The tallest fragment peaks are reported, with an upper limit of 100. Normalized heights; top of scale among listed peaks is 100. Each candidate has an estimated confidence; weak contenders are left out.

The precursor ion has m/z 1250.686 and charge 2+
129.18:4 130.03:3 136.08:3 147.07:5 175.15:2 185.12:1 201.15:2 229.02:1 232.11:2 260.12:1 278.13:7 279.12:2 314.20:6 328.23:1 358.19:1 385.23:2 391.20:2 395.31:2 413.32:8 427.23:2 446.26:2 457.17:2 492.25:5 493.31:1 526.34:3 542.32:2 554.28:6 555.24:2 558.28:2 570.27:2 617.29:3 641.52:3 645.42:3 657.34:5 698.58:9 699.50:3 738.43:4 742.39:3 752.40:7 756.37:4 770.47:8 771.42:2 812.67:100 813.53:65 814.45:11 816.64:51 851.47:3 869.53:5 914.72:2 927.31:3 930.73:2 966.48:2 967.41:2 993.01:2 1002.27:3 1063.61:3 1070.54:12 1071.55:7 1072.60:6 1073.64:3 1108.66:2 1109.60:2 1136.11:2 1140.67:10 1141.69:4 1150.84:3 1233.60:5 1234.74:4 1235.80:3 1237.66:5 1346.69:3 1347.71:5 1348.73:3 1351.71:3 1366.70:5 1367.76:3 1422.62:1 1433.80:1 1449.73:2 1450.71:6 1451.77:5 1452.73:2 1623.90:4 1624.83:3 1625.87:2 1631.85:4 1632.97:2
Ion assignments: 147.07 = y1 | 558.28 = y5 | 645.42 = y6 | 1140.67 = y11 | 1366.70 = y13 | 1631.85 = y16 | 816.64 = y16^2+ | 1150.84 = y22^2+ | 201.15 = b2 | 314.20 = b3 | 413.32 = b4 | 526.34 = b5 | 641.52 = b6 | 770.47 = b7 | 869.53 = b8 | 966.48 = b9 | 1063.61 = b10 | 129.18 = y1-H2O | 395.31 = b4-H2O | 752.40 = b7-H2O | 851.47 = b8-H2O | 385.23 = a4 | 742.39 = a7 | 771.42 = b7 isotope | 1141.69 = y11 isotope | 1367.76 = y13 isotope | 1632.97 = y16 isotope
Leading candidate: SLLVLDEVPPAPEPPTSISPASRK
Posterior probability: 99%
Alternative assignments: none in contention
Formula: C112H186N28O36 | Monoisotopic mass: 2499.3585 Da | Bond coverage: 14 of 23 | Precursor neutral mass: 2499.357 Da

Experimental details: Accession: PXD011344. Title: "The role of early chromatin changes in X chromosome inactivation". Organism(s): Mus musculus. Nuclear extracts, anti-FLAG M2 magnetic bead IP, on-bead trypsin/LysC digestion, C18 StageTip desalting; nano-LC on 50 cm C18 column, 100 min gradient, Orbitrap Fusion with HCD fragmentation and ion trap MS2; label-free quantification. Conditions of this sample: strain: TX1072 female embryonic stem cell line or derived clone; material: embryonic stem cell nuclear extract; extract: anti-FLAG immunoprecipitation, on-bead digest. Digestion protease: trypsin. Instrument = Orbitrap Fusion; fragmentation = HCD. Fragment m/z values are accurate only to about 0.5.